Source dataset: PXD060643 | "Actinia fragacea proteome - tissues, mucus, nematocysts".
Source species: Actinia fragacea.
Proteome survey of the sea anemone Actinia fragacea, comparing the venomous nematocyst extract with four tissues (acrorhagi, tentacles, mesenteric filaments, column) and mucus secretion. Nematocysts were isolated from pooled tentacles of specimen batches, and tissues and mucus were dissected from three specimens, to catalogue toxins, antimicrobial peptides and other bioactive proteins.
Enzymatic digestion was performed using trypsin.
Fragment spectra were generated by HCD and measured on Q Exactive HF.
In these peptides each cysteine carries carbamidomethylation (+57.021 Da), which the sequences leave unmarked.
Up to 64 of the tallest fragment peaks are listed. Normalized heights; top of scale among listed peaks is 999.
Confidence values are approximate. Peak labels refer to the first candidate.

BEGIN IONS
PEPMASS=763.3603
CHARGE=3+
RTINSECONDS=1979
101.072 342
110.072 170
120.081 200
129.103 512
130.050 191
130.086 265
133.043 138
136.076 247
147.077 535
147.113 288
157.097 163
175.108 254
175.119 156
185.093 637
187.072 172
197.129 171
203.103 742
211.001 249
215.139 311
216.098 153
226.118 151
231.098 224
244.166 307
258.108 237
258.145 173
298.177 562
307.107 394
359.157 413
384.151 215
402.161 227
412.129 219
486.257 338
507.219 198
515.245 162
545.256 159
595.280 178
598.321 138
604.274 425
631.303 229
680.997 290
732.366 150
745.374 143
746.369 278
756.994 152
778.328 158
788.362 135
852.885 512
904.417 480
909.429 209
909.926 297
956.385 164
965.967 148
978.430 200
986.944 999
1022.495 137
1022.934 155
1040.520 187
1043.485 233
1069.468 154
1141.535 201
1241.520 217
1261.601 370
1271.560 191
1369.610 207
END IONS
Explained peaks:
101.072 → imm. Q
130.050 → y1-NH3
133.043 → imm. C(cam)
147.077 → y1
175.108 → a2
185.093 → b2-H2O
203.103 → b2
298.177 → b3-H2O
307.107 → y2
507.219 → y4
595.280 → PERPD internal
604.274 → y5
732.366 → y6
904.417 → y8
978.430 → y17-NH3²⁺
986.944 → y17²⁺
1043.485 → y18²⁺
1271.560 → b11
First choice: TTLPERPDCSNIGDKPTVCQ
Probability correct: 90%
Runners-up: nothing close
Elemental formula: C93H154N28O35S2; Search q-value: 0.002; Protein: Uncharacterized protein LOC116307005 (LOC116307005, A0A6P8J4T9); Measured neutral mass: 2287.059 Da; Cleavage: one end was not made by the enzyme; Residues the ladder does not order: P4-N11, G13-D14, T17-V18